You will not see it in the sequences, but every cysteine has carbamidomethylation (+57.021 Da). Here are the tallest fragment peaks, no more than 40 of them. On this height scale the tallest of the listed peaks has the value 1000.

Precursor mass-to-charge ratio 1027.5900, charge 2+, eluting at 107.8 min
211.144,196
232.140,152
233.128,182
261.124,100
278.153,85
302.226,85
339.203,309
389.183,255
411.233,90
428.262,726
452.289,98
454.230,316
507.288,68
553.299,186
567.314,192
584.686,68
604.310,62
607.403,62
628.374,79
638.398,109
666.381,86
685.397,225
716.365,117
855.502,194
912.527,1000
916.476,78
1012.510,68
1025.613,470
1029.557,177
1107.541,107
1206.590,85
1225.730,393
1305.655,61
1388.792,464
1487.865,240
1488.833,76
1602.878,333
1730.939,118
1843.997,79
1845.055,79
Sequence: LPLQDVYK[Lactyl]IGGIGTVPVGR 75%
Observed mass: 2053.165 Da
Fragment annotation:
| m/z | ion |
|---|---|
| 232.140 | y2 +GR |
| 428.262 | y4 +PV |
| 628.374 | y6 +TV |
| 685.397 | y7 +G |
| 855.502 | y9 +GI |
| 912.527 | y10 +G |
| 1025.613 | y11 +I |
| 1225.730 | y12 +K[Lactyl] |
| 1388.792 | y13 +Y |
| 1487.865 | y14 +V |
| 1602.878 | y15 +D |
| 1730.939 | y16 +Q |
| 1843.997 | y17 +L |
| 211.144 | b2 +LP |
| 452.289 | b4 +LQ |
| 567.314 | b5 +D |
| 666.381 | b6 +V |
| 1029.557 | b8 +YK[Lactyl] |
| 411.233 | y4-NH3 |
| 339.203 | int. PLQ |
| 454.230 | int. PLQD |
| 553.299 | int. PLQDV |
| 716.365 | int. PLQDVY |

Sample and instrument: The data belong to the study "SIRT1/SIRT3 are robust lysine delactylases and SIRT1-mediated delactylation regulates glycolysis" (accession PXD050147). Origin (species): Homo sapiens. Sample details: strain: HepG2; material: cells; health: hepatoblastoma; genotype: SIRT1 knockout; extract: lysine lactylation peptide enrichment (pan anti-Kla). Proteins were digested with trypsin. The measurements used Q Exactive HF as the mass spectrometer and HCD for fragmentation.